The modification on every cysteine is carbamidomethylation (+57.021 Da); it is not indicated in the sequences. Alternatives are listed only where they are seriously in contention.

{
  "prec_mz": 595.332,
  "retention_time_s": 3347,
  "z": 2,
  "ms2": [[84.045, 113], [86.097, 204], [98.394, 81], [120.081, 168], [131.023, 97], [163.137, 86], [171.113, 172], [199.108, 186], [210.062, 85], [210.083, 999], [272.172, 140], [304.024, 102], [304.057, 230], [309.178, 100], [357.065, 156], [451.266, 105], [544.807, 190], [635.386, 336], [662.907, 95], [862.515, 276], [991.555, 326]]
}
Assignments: 451.266 [y3 +LYR]; 635.386 [y5 +AL]; 862.515 [y7 +NL]; 991.555 [y8 +E]; 544.807 [y9++ +P]; 199.108 [b2 +TP]; 171.113 [a2]; 84.045 [immonium E-H2O]; 86.097 [immonium L/I]
Sequence: TPENLALLYR (prob. 0.99)
Bond coverage: 5 of 9 | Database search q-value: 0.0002

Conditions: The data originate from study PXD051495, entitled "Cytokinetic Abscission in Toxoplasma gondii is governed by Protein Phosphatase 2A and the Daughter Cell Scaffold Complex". The sample is from Toxoplasma gondii. Proteins were cut into peptides with trypsin. Mass spectrometer used: Q Exactive HF.